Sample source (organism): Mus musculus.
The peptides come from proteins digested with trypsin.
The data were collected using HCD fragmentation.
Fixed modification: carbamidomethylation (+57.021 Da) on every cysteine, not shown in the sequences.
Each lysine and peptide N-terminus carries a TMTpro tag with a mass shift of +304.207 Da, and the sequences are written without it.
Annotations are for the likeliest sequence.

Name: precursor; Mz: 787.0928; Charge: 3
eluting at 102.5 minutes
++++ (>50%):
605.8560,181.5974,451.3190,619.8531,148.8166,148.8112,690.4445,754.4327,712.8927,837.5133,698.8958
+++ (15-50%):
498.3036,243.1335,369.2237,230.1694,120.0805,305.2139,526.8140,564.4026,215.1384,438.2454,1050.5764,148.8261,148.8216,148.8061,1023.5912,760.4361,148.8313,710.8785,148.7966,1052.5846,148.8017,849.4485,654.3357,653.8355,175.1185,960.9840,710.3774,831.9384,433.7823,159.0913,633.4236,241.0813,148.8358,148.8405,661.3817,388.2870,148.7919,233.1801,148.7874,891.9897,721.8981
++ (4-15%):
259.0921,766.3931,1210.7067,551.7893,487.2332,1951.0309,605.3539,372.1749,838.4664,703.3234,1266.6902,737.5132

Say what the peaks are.
451.3190 is y1 +K, 564.4026 is y2 +L, 737.5132 is b1 +K, 433.7823 is b2++ +E, 498.3036 is b3++ +E, 526.8140 is b4++ +G, 619.8531 is b5++ +W, 712.8927 is b6++ +W, 633.4236 is y3-H3PO4, 690.4445 is y4-H3PO4, 837.5133 is y5-H3PO4, 1023.5912 is y6-H3PO4, 1266.6902 is y8-H3PO4, 849.4485 is b9-H3PO4++, 754.4327 is prec-H3PO4+++, 120.0805 is Imm-F, 159.0913 is Imm-W, 305.2139 is cleaved tag

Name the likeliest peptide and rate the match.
{"KEEGWWFGS[Phospho]LK": "firm, 99%"}

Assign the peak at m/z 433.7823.
The peak at m/z 433.7823 is the ion b2++, which here means the first 2 residues (KE), charge 2+.

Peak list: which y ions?
y1 and y2.

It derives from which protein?
Nostrin (Nostrin, Q6WKZ7), residues 471 to 481.